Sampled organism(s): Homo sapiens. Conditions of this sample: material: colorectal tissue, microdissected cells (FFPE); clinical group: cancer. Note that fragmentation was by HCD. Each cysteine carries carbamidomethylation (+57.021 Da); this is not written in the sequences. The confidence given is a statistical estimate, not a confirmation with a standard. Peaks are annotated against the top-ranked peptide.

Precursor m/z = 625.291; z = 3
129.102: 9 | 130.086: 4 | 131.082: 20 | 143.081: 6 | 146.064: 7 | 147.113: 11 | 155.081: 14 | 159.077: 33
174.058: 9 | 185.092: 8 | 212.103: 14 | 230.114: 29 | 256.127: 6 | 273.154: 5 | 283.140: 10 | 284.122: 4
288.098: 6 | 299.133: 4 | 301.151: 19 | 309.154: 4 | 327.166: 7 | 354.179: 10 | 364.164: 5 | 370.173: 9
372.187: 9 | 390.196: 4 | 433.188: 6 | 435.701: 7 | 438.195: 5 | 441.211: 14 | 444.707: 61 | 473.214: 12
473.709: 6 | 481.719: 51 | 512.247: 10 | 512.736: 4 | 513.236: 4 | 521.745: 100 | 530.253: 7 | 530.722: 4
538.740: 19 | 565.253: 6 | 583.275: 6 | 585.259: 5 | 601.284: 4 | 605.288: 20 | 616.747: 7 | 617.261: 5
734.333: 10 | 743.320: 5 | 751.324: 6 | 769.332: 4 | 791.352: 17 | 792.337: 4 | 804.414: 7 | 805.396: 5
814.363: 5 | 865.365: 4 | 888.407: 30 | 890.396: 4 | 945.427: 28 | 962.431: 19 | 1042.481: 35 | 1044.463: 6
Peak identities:
- y(1)+, 147.113
- y(4)+, 390.196
- y(7)+, 605.288
- y(8)+, 734.333
- y(9)+, 791.352
- y(10)+, 888.407
- y(10)++, 444.707
- y(11)+, 945.427
- y(11)++, 473.214
- y(12)+, 1042.481
- y(12)++, 521.745
- y(13)++, 565.253
- b(2)+, 159.077
- b(3)+, 230.114
- b(4)+, 301.151
- b(5)+, 372.187
- b(7)+, 530.253
- y(1)-H2O+, 129.102
- y(1)-NH3+, 130.086
- y(10)-H2O++, 435.701
- y(12)-H2O++, 512.736
- y(12)-NH3++, 513.236
- y(14)-NH3++, 585.259
- y(18)-NH3++, 743.320
- b(3)-H2O+, 212.103
- b(4)-H2O+, 283.140
- b(5)-H2O+, 354.179
- b(6)-H2O+, 441.211
- b(7)-H2O+, 512.247
- b(11)-H2O+, 814.363
- a(2)+, 131.082
- a(4)+, 273.154
- AA internal, 143.081
- PG internal, 155.081
- SP internal, 185.092
- PGE internal, 284.122
- GSPG internal, 299.133
- PGPG internal, 309.154
- PGPGE internal, 438.195
ID: SAAAASAASGSPGPGEGSAGGEK (confidence 0.99)
Calculated mass: 1872.8450 Da
Matched intensity: 74%
Cleavages seen: 14 of 22
Source protein: Transcription intermediary factor 1-beta (TRIM28, Q13263)
Location: 9-31
Organism: Homo sapiens
Measured neutral mass: 1872.851 Da